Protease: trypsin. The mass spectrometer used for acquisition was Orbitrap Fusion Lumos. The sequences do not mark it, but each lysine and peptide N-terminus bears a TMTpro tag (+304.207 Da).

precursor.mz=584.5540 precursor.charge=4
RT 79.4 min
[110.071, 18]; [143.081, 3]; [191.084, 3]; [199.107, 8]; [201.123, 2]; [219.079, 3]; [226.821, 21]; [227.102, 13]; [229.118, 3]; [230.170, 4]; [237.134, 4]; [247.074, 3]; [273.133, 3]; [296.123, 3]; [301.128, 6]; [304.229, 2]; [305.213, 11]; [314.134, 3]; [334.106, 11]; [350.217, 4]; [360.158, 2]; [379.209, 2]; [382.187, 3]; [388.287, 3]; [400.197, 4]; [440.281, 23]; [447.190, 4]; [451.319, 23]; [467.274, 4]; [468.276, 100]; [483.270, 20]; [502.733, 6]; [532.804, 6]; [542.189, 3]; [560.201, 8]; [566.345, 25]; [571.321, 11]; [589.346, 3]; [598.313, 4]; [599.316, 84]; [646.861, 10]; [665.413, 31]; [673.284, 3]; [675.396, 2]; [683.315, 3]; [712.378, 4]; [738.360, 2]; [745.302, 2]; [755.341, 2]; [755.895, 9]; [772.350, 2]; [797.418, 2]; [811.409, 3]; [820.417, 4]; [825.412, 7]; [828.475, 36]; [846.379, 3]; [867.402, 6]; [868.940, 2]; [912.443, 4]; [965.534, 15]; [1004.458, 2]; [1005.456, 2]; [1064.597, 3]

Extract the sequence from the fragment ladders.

The 4+ precursor at m/z 584.5540 corresponds to a neutral mass of 2334.187 Da.

Start at 19.018 (water plus a proton) and follow the y series from the C-terminus:
y1 451.319: +432.301 = K(+304.21)
y2 566.345: +115.026 = D
y3 665.413: +99.068 = V
y4 828.475: +163.062 = Y
y5 965.534: +137.059 = H
y6 1064.597: +99.063 = V
From the final y ion to the whole peptide (MH+): 1270.60 = an unread stretch

b ladder, read from the N-terminal end, beginning with a proton (1.007):
b1 468.276: +467.269 = Y with the terminal +304.21
b2 599.316: +131.040 = M
b4 825.412: +226.096 = perhaps E + P (order unknown)
b5 912.443: +87.031 = S

The complement of y 1064.597 lies 359.16 from b 912.443: an unread stretch

Putting the steps together: YM[226.096 Da]S[359.16 Da]VHYVDK. This is not a full sequence.

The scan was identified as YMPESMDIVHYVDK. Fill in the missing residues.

PE weighs 226.095, for the gap of 226.096.
MDI weighs 359.151, for the gap of 359.16.
The peptide's calculated mass is 2334.189 Da.

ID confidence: very strong
Fragment ions:
110.071	imm(H)
191.084	int SM-CO
199.107	int PE-CO
201.123	int DI-CO
219.079	int SM
227.102	int PE
229.118	int DI
237.134	int VH
247.074	int MD
273.133	int HY-CO
296.123	int PES-H2O
301.128	int HY
305.213	cleaved tag
314.134	int PES
334.106	int SMD
350.217	int IVH
360.158	int MDI
400.197	int VHY
440.281	a1
447.190	int SMDI
451.319	y1
468.276	b1
483.270	y5++
532.804	y6++
560.201	int PESMD
566.345	y2
571.321	a2
589.346	y7++
599.316	b2
646.861	y8++
665.413	y3
673.284	int PESMDI
712.378	y9++
755.895	y10++
797.418	a4
811.409	y11-H2O++
820.417	y11++
825.412	b4
828.475	y4
868.940	y12++
912.443	b5
965.534	y5
1064.597	y6